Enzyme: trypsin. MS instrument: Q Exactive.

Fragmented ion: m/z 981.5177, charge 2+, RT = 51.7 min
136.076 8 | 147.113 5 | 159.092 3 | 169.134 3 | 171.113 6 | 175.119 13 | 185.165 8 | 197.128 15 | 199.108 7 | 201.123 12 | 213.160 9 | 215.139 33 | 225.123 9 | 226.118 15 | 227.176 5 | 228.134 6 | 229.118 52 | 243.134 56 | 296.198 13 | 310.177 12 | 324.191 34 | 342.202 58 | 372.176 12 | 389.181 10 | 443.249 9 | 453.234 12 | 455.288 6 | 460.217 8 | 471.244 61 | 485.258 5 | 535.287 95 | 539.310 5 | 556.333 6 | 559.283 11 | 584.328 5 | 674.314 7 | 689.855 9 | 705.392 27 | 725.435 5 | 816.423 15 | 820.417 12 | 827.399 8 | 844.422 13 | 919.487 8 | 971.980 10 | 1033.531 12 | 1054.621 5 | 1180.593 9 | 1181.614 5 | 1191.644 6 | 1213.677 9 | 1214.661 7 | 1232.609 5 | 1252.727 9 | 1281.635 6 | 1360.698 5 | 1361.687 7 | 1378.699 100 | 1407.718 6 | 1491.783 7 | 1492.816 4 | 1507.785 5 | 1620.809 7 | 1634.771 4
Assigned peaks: 147.113 y1 +K | 310.177 y2 +Y | 535.287 y4 +PQ | 705.392 y6 +GL | 820.417 y7 +D | 919.487 y8 +V | 1033.531 y9 +N | 1180.593 y10 +F | 1281.635 y11 +T | 1378.699 y12 +P | 689.855 y12^2 | 1491.783 y13 +I | 243.134 b2 +EL | 342.202 b3 +V | 471.244 b4 +E | 584.328 b5 +I | 1360.698 y12-H2O | 225.123 b2-H2O | 324.191 b3-H2O | 453.234 b4-H2O | 215.139 a2 | 443.249 a4 | 556.333 a5 | 171.113 int GL | 185.165 int LV-CO | 199.108 int PT | 201.123 int VE-CO | 213.160 int LV | 226.118 int PQ | 229.118 int VE | 389.181 int PQY | 455.288 int LVEI | 460.217 int PTFN | 559.283 int PTFNV | 674.314 int PTFNVD | 136.076 immonium Y
Proposed sequence: ELVEIPTFNVDGLPQYK
Assignment confidence: 99%
Modified residues: none
Formula: C91H140N20O28
Matched intensity: 78%
Bonds covered: 13 of 16
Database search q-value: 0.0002
Stretches of unproven order: E1-L2, G12-L13, P14-Q15